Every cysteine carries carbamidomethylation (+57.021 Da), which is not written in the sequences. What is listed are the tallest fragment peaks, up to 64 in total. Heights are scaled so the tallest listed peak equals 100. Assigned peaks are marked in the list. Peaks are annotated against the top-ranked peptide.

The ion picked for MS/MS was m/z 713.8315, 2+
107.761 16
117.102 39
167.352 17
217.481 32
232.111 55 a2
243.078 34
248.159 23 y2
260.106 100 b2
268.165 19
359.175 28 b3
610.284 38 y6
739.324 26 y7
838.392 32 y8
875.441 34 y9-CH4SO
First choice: VCVETVESGAM(+15.99)TK, probability 99%
Modified residues: oxidation on M11; Molecular formula: C57H99N15O23S2; Theoretical neutral mass: 1425.6480 Da; Stretches of unproven order: V1-C2, E4-T5, S8-M11, T12-K13

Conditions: Digestion was done with trypsin. How were the spectra acquired? On Q Exactive HF, using HCD.